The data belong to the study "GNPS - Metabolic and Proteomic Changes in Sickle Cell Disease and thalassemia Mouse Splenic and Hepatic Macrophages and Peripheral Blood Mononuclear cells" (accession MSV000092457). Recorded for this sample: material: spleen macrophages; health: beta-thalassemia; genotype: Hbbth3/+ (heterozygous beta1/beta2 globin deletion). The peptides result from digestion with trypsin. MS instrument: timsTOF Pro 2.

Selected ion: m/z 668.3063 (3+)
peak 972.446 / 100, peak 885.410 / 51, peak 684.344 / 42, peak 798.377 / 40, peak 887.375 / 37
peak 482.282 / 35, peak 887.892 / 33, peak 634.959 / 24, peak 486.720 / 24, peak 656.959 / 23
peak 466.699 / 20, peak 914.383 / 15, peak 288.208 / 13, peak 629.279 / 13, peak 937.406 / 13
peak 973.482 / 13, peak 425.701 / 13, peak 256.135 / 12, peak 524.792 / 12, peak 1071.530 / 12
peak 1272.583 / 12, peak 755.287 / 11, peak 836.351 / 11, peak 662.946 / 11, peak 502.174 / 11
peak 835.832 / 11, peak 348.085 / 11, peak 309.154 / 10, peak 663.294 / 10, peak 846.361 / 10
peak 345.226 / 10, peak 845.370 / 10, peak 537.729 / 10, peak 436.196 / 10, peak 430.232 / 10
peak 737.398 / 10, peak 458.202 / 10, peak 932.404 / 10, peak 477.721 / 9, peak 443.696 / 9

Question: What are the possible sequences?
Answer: TKNEEENSVSSNSDHGLR (confident, 99%)

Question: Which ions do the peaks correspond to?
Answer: y2 = 288.208, y3 = 345.226, b8++ = 466.699, y9-H2O++ = 477.721, y4 = 482.282, y9++ = 486.720, internal NEEE = 502.174, y6 = 684.344, y7 = 798.377, b7 = 845.370, y8 = 885.410, y16++ = 887.375, b8-H2O = 914.383, b8 = 932.404, y9 = 972.446, y10 = 1071.530, y12 = 1272.583

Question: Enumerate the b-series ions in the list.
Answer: b7 and b8.

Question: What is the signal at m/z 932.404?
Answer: The ion at m/z 932.404 is b8, corresponding to the first 8 residues (TKNEEENS), charge 1+.

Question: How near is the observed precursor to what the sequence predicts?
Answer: Theoretical m/z = 668.3069, thus error = -0.9 ppm.